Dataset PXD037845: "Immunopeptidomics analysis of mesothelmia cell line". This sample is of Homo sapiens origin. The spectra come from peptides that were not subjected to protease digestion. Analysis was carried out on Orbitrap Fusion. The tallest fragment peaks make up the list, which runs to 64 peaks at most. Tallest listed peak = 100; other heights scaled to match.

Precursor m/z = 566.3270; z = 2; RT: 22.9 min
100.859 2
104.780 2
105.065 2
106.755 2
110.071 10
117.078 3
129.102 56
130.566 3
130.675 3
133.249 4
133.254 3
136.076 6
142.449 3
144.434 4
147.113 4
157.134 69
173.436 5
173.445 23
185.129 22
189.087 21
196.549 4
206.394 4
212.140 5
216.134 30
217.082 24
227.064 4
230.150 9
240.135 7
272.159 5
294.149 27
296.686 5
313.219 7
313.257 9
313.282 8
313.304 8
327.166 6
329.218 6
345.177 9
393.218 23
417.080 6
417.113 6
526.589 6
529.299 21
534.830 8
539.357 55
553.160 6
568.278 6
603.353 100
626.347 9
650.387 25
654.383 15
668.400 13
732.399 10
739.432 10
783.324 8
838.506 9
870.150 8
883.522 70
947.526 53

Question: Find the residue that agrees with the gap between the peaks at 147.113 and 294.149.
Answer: Peak-to-peak difference 147.036; matches methionine (M) with oxidation, residue mass 147.035.

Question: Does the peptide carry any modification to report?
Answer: Yes, namely oxidation on M9.

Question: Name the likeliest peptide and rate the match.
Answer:
1) AISKEPIVM[Oxidation]K, probability 0.99

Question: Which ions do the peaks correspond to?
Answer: y5 (603.353); y8-CH4SO (883.522); a2 (157.134); y1-H2O (129.102); y5-CH4SO (539.357); y8 (947.526); SK internal (216.134); y2 (294.149); y3 (393.218); b2 (185.129); b5 (529.299); y6-CH4SO (668.400); b7 (739.432); y6 (732.399); b8 (838.506); b6 (626.347); SKE internal (345.177); y2-CH4SO (230.150); SKE-H2O internal (327.166); y3-CH4SO (329.218); b3 (272.159); y1 (147.113)

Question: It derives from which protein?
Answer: N-acetyltaurine hydrolase (PTER, Q96BW5), residues 46 to 55.